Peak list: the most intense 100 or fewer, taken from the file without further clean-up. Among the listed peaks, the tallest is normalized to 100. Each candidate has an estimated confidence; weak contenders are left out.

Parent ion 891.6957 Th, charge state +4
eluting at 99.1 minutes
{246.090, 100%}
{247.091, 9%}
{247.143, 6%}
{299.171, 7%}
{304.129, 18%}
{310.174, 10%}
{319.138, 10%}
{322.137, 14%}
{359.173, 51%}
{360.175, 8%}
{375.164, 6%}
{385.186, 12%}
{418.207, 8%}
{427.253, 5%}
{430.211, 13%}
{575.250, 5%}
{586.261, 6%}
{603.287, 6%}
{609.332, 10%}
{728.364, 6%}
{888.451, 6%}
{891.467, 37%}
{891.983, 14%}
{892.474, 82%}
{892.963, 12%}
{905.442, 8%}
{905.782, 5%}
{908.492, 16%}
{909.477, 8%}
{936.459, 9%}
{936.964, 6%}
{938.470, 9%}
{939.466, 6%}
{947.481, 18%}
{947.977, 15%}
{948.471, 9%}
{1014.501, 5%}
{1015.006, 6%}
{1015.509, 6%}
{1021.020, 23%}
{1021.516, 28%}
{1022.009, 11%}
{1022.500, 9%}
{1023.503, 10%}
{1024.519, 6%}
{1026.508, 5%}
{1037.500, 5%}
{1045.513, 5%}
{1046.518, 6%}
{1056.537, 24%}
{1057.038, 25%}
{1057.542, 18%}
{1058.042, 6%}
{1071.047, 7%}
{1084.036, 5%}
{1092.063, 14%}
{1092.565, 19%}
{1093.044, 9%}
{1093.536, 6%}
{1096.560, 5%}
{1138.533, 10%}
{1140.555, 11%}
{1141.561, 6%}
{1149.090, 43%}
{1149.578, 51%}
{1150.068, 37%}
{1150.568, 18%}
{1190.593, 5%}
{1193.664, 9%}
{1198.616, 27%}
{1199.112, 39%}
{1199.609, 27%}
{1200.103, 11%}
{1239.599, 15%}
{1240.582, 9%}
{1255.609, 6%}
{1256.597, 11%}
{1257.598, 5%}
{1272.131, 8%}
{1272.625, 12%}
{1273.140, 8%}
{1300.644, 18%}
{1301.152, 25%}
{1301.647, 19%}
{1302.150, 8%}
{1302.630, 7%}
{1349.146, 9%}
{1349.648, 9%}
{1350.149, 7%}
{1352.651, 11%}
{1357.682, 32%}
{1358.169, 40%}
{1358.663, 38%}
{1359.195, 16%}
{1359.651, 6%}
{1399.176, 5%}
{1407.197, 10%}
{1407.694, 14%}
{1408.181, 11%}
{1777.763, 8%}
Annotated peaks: 310.17 y2, 609.33 y4, 908.49 y7, 1023.50 y8, 1138.53 y9, 1239.60 y10, 1352.65 y11, 947.48 y16++, 1021.02 y17++, 1056.54 y18++, 1092.06 y19++, 728.36 y19+++, 1149.09 y20++, 1198.62 y21++, 1272.13 y22++, 1300.64 y23++, 1357.68 y24++, 905.44 y24+++, 1407.20 y25++, 938.47 y25+++, 1045.51 y28+++, 246.09 b2, 359.17 b3, 430.21 b4, 1140.56 y20-NH3++, 1349.15 y24-NH3++, 586.26 b6-H2O, 247.14 FV internal, 299.17 NLA internal, 304.13 SSF-H2O internal, 319.14 NGF internal, 322.14 SSF internal, 418.21 FVNG internal, 247.09 b2 iso1, 360.18 b3 iso1, 905.78 y24+++ iso1, 947.98 y16++ iso1, 948.47 y16++ iso2, 1021.52 y17++ iso1, 1022.01 y17++ iso2, 1057.04 y18++ iso1, 1057.54 y18++ iso2, 1058.04 y18++ iso3, 1092.57 y19++ iso1, 1199.11 y21++ iso1, 1199.61 y21++ iso2, 1200.10 y21++ iso3, 1272.63 y22++ iso1, 1301.15 y23++ iso1, 1301.65 y23++ iso2, 1302.15 y23++ iso3, 1349.65 y24-NH3++ iso1, 1350.15 y24-NH3++ iso2, 1407.69 y25++ iso1
Peptide call: MNLASSFVNGFVNAAFGQDKLLTDDGNKWLYK
Confidence: almost certain
Molecular formula: C162H243N41O48S | Calculated mass: 3562.7555 Da | Error: -0.5 ppm | Neutral mass: 3562.754 Da | Residues whose order the peaks leave open: M1-N2, S5-F7, G17-L21, G26-K28, W29-L30, Y31-K32

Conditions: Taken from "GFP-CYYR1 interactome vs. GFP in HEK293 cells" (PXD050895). Sample species: Homo sapiens. Sample details: strain: HEK293; material: cell lysate; extract: GFP-Trap affinity pull-down. The protease used was trypsin. Instrument: Q Exactive HF-X, HCD.